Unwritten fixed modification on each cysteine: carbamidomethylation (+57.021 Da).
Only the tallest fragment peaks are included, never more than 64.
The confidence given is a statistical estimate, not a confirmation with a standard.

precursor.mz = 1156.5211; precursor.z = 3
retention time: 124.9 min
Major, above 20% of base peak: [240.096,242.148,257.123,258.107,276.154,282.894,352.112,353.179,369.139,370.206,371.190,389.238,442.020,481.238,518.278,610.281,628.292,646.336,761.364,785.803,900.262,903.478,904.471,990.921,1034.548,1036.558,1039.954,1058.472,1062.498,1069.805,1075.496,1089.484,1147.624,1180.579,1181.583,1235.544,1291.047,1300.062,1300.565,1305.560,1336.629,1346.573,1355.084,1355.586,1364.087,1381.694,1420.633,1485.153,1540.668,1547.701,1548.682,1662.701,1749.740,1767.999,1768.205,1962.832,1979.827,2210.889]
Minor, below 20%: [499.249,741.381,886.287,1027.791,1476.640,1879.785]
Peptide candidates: {"ELQQELQEYEVVTESDNKDDQWDQEIEK": "fairly high, 90%", "EQLQELQEYEVVTESDNKDDQWDQEIEK": "very low, 5%"}
The peaks leave doubt about the order of one residue pair.
Mods: none
Chemical formula: C147H223N37O60
Theoretical neutral mass: 3466.5536 Da
Precursor mass error: -3.5 ppm
Share of listed intensity explained: 67%
Bond coverage: 19 of 27
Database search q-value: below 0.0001
Protein: Synapse-associated protein 1 (SYAP1, A0A671TFG9)
Protein's organism: Sparus aurata
Observed mass: 3466.541 Da
Order not fixed by the main ion series: E1-Q3, Y9-E10, T13-E14, N17-K18, Q21-W22, E27-K28
Interpreted peaks for the first candidate: QE-H2O internal (240.10) | LQ internal (242.15) | QQ internal (257.12) | QE internal (258.11) | y2 (276.15) | b3-H2O (353.18) | LQQ internal (370.21) | b3 (371.19) | y3 (389.24) | b4-H2O (481.24) | b4 (499.25) | y4 (518.28) | b5-H2O (610.28) | b5 (628.29) | y5 (646.34) | b6 (741.38) | y6 (761.36) | y17(2+) (1039.95) | y8-NH3 (1058.47) | y8 (1075.50) | y18(2+) (1089.48) | y20(2+) (1235.54) | y21-H2O(2+) (1291.05) | y21(2+) (1300.06) | y21(2+)+i (1300.57) | y10 (1305.56) | y22-H2O(2+) (1355.08) | y22-NH3(2+) (1355.59) | y22(2+) (1364.09) | y23(2+) (1420.63) | y24-NH3(2+) (1476.64) | y24(2+) (1485.15) | y25-NH3(2+) (1540.67) | y12 (1547.70) | y13 (1662.70) | y14 (1749.74) | y16-NH3 (1962.83) | y16 (1979.83)

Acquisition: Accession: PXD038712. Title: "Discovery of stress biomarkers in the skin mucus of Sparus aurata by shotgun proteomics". The sample under study is from Sparus aurata. The sample: material: skin mucus; treatment: hypoxia. The protease here was trypsin. Acquired on Q Exactive.